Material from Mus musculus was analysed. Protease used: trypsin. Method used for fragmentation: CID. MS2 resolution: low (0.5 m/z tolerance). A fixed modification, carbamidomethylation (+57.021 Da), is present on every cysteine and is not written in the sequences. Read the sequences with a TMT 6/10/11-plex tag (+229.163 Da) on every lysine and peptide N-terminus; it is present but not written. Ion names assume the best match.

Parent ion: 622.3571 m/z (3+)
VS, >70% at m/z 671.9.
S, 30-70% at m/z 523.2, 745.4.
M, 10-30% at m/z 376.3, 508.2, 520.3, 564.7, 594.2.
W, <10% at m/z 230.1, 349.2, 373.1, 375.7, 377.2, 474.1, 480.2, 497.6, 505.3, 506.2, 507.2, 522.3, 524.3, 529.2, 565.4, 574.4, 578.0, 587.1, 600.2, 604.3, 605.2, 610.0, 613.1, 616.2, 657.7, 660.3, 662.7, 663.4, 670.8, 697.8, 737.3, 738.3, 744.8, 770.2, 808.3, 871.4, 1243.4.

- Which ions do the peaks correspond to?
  [(376.3, "y1 +K"), (523.2, "y2 +F"), (737.3, "y4 +DV"), (497.6, "y6 2+ +WA"), (770.2, "b6"), (871.4, "b7 +T"), (529.2, "b8 2+ +W"), (564.7, "b9 2+ +A"), (1243.4, "b10 +D"), (671.9, "b11 2+ +V"), (745.4, "b12 2+ +F"), (506.2, "y2-NH3"), (604.3, "y3-H2O"), (520.3, "b8-H2O 2+"), (613.1, "b10-H2O 2+"), (616.2, "precursor-H2O 3+"), (377.2, "y1 isotope"), (507.2, "y2-NH3 isotope"), (524.3, "y2 isotope"), (738.3, "y4 isotope")]

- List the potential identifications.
  1) LALDGATWADVFK: 99%

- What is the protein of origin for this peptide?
  Putative phospholipase B-like 2 (Plbd2, Q3TCN2), residues 360 to 372.

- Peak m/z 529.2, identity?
  That's b8 2+ at m/z 529.2, in other words the first 8 residues (LALDGATW), charge 2+.

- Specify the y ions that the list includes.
  y1, y2, y4 and y6.

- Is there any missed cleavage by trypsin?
  The peptide contains none.